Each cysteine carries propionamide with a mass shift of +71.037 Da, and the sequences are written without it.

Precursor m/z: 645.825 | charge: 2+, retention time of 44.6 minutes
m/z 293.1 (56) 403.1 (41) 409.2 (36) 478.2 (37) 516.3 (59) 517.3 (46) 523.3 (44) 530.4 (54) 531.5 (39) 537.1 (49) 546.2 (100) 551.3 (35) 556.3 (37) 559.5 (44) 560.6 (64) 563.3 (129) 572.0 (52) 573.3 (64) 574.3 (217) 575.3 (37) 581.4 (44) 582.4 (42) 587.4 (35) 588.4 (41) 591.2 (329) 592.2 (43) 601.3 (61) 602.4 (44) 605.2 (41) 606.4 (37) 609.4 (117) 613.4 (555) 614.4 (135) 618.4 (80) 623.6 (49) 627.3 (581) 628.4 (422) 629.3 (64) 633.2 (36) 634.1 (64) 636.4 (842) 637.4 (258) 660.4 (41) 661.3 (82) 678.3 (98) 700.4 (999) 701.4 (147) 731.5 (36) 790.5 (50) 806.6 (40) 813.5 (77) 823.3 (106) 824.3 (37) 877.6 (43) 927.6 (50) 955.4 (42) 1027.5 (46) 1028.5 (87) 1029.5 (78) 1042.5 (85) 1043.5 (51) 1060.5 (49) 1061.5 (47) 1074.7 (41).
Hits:
* FTDNISPLNNR (prob. 99%)
Modifications: none
Theoretical neutral mass: 1289.6364 Da
Share of listed intensity explained: 54%
Bonds covered: 6 of 10
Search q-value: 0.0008
Source protein: Calcium-binding adhesion protein (CD630_27970, Q183N3)
Position in protein: 1558-1568
Taxon: Clostridioides difficile
Observed mass: 1289.635 Da
Interpreted peaks: 403.1 (y3), 478.2 (b4), 516.3 (y4), 563.3 (a5 or y10-H2O++), 573.3 (b5-H2O), 574.3 (b5-NH3), 575.3 (b5-NH3 iso1), 591.2 (b5), 592.2 (b5 iso1), 613.4 (y5), 614.4 (y5 iso1), 636.4 (p-H2O++), 660.4 (b6-H2O), 661.3 (b6-NH3), 678.3 (b6), 700.4 (y6), 701.4 (y6 iso1), 813.5 (y7), 1042.5 (y9), 1043.5 (y9 iso1)

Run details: Source species: Clostridioides difficile 630. Proteins were subjected to digestion with trypsin. Note that the data were acquired on LTQ Orbitrap Velos with CID fragmentation. The fragment scans are low resolution (about ±0.5 m/z).